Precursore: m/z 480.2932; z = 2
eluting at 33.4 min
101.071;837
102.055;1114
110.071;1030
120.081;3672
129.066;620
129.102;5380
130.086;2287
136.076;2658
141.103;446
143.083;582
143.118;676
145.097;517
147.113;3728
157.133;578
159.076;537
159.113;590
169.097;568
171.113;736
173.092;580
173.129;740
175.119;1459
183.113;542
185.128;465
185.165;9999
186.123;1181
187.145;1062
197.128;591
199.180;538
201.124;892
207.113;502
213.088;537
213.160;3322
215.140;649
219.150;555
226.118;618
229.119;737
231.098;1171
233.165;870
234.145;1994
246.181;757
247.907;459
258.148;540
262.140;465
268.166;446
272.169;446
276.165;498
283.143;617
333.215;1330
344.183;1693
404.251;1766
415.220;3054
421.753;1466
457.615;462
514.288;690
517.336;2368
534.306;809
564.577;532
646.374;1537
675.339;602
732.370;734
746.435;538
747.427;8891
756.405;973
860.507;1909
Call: VLTELAVSK (0.99)
Modifications: none
Chemical formula: C43H78N10O14
Calculated mass: 958.5699 Da
Precursor mass error: +2.0 ppm
Intensity explained: 65%
Bond coverage: 8 of 8
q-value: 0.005
Neutral mass: 958.572 Da
Cleavage: one end was not made by the enzyme
Order not shown by the fragments: none
Fragment annotation: 102.055 = Imm-E, 129.102 = y1-H2O, 130.086 = y1-NH3, 143.118 = internal AV-CO, 147.113 = y1, 157.133 = internal LA-CO, 171.113 = internal AV, 185.128 = internal LA, 185.165 = a2, 187.145 = internal LT-CO, 197.128 = internal LT-H2O, 213.088 = internal TE-H2O, 213.160 = b2, 215.140 = internal LT, 231.098 = internal TE, 234.145 = y2, 333.215 = y3, 344.183 = internal LTE, 404.251 = y4, 415.220 = internal TELA, 421.753 = y8-H2O^2, 517.336 = y5, 646.374 = y6, 747.427 = y7, 860.507 = y8

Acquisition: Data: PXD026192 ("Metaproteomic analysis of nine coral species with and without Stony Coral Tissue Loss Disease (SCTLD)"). Coral skeleton with tissue was lysed in 5% SDS by brushing and tip sonication, then reduced (DTT), alkylated (CAA) and trypsin-digested on micro S-traps; label-free bottom-up LC-MS/MS on an Orbitrap Fusion Lumos. Sample conditions: organism: Pseudodiploria strigosa; material: coral nubbin (tissue with skeleton). The proteins had been digested by trypsin. Tandem mass spectra were obtained on Orbitrap Fusion Lumos.